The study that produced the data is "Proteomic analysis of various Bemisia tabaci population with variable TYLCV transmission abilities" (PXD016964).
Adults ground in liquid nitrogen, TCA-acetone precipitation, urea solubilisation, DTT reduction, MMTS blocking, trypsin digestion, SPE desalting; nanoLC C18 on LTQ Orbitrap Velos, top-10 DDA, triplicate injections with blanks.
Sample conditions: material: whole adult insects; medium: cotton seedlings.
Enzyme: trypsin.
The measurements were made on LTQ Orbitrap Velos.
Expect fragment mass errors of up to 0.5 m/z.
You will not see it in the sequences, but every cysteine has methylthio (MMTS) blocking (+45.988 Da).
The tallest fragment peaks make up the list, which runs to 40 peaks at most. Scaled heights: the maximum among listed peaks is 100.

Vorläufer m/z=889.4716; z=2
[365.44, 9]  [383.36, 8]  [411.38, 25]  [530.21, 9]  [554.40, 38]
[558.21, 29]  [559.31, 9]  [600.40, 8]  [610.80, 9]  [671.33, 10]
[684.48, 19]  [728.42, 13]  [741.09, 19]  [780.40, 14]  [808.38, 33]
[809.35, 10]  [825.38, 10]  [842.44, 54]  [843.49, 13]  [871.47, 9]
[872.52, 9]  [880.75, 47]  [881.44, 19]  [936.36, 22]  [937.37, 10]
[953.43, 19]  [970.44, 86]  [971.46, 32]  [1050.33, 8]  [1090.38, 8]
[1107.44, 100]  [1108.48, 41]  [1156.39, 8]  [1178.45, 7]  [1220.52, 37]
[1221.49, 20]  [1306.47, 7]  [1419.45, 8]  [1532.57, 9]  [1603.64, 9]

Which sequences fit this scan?
[Gln->pyro-Glu]-QGELFLHQNQQLLAR, 99%

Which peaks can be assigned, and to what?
{"530.21": "a5", "554.40": "y9^2", "558.21": "b5", "559.31": "b5 iso1", "600.40": "y5", "610.80": "y10^2", "671.33": "b6", "684.48": "y11^2", "728.42": "y6", "741.09": "y12^2", "780.40": "a7", "808.38": "b7", "809.35": "b7 iso1", "825.38": "y7-NH3", "842.44": "y7", "843.49": "y7 iso1", "880.75": "prec-H2O^2", "881.44": "prec-NH3^2", "936.36": "b8", "937.37": "b8 iso1", "953.43": "y8-NH3", "970.44": "y8", "971.46": "y8 iso1", "1050.33": "b9", "1107.44": "y9", "1108.48": "y9 iso1", "1178.45": "b10", "1220.52": "y10", "1221.49": "y10 iso1", "1306.47": "b11", "1603.64": "b14"}

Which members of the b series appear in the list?
b5, b6, b7, b8, b9, b10, b11 and b14.

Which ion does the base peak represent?
m/z 1107.44 is y9: the last 9 residues (HQNQQLLAR), charge 1+.

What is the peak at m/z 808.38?
You are looking at b7 at m/z 808.38, which corresponds to the first 7 residues (QGELFLH), charge 1+.